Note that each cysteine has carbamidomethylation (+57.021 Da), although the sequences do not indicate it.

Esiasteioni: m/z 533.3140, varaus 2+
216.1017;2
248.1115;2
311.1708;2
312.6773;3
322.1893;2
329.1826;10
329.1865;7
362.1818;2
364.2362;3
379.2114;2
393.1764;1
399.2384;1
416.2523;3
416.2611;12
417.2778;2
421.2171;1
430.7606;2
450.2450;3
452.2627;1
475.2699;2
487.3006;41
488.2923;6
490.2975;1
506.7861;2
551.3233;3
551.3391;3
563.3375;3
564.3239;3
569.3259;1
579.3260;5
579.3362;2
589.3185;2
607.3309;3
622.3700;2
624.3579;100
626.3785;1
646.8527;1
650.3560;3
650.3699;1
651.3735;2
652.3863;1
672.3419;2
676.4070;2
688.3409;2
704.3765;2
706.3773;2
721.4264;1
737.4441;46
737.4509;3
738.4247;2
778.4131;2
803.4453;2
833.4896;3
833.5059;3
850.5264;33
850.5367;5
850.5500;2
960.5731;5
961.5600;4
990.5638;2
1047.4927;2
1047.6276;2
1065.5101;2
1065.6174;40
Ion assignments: 416.2611: y4, 487.3006: y5, 624.3579: y6, 312.6773: y6 2+, 737.4441: y7, 850.5264: y8, 216.1017: b2, 329.1826: b3, 579.3260: b5, 650.3560: b6, 778.4131: b8, 399.2384: y4-NH3, 607.3309: y6-NH3, 833.5059: y8-NH3, 961.5600: y9-NH3, 311.1708: b3-H2O, 622.3700: a6, 1065.6174: precursor, 322.1893: internal LHA, 364.2362: internal LLH, 379.2114: internal LHAG
Likeliest peptide: SQLLHAGAIR [99%]
Chemical formula: C46H80N16O13 | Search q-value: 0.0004 | Taxon: Chryseobacterium nematophagum | Observed mass: 1064.613 Da | Cleavage: one end was not made by the enzyme

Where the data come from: Derived from Chryseobacterium nematophagum. The sample: material: culture supernatant (secreted proteins); time: overnight culture; extract: TCA precipitation. Proteolysis: trypsin. The peptides were measured on timsTOF HT.